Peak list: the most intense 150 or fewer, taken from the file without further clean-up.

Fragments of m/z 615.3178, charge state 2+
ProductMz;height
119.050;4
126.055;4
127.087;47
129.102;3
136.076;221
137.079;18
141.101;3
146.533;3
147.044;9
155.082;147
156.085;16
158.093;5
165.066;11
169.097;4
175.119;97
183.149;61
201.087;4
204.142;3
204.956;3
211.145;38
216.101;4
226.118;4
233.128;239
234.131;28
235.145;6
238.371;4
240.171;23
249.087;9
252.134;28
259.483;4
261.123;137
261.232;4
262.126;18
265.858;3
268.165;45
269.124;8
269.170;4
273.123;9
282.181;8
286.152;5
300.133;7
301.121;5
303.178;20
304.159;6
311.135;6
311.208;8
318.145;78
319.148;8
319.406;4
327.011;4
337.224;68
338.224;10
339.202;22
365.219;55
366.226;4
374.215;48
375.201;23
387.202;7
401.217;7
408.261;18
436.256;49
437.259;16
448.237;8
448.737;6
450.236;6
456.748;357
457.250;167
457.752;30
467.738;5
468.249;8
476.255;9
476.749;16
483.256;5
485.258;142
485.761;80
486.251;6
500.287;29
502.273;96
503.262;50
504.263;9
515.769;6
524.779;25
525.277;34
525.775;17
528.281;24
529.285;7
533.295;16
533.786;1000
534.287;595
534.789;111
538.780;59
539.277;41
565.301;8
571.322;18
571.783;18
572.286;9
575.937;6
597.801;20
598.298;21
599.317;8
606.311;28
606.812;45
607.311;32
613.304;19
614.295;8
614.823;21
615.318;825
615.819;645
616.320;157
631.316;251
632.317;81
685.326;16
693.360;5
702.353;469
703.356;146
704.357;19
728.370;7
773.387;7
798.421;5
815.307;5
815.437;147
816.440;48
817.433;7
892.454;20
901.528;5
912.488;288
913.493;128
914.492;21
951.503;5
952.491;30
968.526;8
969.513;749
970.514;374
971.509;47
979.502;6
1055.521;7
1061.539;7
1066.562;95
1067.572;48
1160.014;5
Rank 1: YPGPLAQ(+0.98)QAQR - 70% / YPGPLAQQ(+0.98)AQR - 25%
From protein: ELAV-like protein 2 (ELAVL2, Q12926) | Species: Homo sapiens | Observed mass: 1228.621 Da
Matched peaks, assuming the first:
- 175.119: y1
- 303.178: y2
- 374.215: y3
- 502.273: y4
- 631.316: y5
- 702.353: y6
- 815.437: y7
- 912.488: y8
- 456.748: y8^2+
- 969.513: y9
- 485.258: y9^2+
- 1066.562: y10
- 533.786: y10^2+
- 261.123: b2
- 318.145: b3
- 528.281: b5
- 599.317: b6
- 1055.521: b10
- 158.093: y1-NH3
- 286.152: y2-NH3
- 685.326: y6-NH3
- 448.237: y8-NH3^2+
- 952.491: y9-NH3
- 476.749: y9-NH3^2+
- 525.277: y10-NH3^2+
- 300.133: b3-H2O
- 233.128: a2
- 500.287: a5
- 571.322: a6
- 606.311: p-H2O^2+
- 615.318: p^2+
- 127.087: internal-PG-CO
- 155.082: internal-PG
- 183.149: internal-PL-CO
- 201.087: internal-AQ(+0.98)
- 211.145: internal-PL
- 252.134: internal-PGP
- 268.165: internal-GPL
- 282.181: internal-PLA
- 339.202: internal-GPLA
- 365.219: internal-PGPL
- 436.256: internal-PGPLA
- 565.301: internal-PGPLAQ(+0.98)
- 136.076: Imm-Y
- 137.079: Imm-Y M+1
- 156.085: internal-PG M+1
- 234.131: a2 M+1
- 262.126: b2 M+1
- 269.170: internal-GPL M+1
- 319.148: b3 M+1
- 366.226: internal-PGPL M+1
- 437.259: internal-PGPLA M+1
- 448.737: y8-NH3^2+ M+1
- 457.250: y8^2+ M+1
- 457.752: y8^2+ M+2
- 485.761: y9^2+ M+1
- 525.775: y10-NH3^2+ M+1
- 529.285: b5 M+1
- 534.287: y10^2+ M+1
- 534.789: y10^2+ M+2
- 615.819: p^2+ M+1
- 616.320: p^2+ M+2
- 632.317: y5 M+1
- 703.356: y6 M+1
- 704.357: y6 M+2
- 816.440: y7 M+1
- 913.493: y8 M+1
- 914.492: y8 M+2
- 970.514: y9 M+1
- 971.509: y9 M+2
- 1067.572: y10 M+1

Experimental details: Organism of origin: Homo sapiens. The proteins underwent trypsin digestion. The fragmentation method was HCD.